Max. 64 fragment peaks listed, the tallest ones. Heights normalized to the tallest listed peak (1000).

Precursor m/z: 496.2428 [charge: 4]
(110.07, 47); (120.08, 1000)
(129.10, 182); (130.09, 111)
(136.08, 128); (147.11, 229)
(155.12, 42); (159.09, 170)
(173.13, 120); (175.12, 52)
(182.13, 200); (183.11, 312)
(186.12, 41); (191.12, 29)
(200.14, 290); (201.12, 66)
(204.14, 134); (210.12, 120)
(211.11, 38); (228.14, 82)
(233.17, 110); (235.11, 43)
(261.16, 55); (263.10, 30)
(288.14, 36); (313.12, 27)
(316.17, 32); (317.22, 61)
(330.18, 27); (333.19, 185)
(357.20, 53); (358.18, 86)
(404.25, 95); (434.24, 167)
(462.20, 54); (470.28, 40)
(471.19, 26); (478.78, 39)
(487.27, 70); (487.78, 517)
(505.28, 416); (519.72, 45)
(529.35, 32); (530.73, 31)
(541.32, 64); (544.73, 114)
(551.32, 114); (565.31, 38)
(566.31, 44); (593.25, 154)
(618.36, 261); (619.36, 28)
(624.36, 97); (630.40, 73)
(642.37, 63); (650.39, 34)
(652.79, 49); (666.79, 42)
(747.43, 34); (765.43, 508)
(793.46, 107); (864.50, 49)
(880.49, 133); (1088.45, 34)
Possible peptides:
1. FDSSHDRNEPFVFSLGK (0.99)
Mods: none
Molecular formula: C89H128N24O28
Mass error: +4.6 ppm
Matched intensity: 32%
Cleavages seen: 9 of 16
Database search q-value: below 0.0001
Protein: Peptidyl-prolyl cis-trans isomerase FKBP5 (FKBP5, Q13451)
Precursor neutral mass: 1980.942 Da
Residues whose order the peaks leave open: F1-D2, S3-E9
Fragment annotation:
ion	m/z
Imm-H	110.07
Imm-F	120.08
y1-H2O	129.10
y1-NH3	130.09
y1	147.11
y2-H2O	186.12
y2	204.14
a2	235.11
b2	263.10
y3	317.22
y4	404.25
b9^2	544.73
y5	551.32
b10^2	593.25
y6	650.39
b11^2	666.79
b9	1088.45

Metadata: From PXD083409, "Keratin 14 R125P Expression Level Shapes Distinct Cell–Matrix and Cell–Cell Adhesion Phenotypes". Source organism: Homo sapiens. Sample conditions: material: integrin adhesion complexes from keratinocytes; time: 72 h culture; extract: DTBP-crosslinked integrin adhesion complex isolation, in-gel trypsin digestion. Protease used: trypsin. Instrument = Q Exactive HF.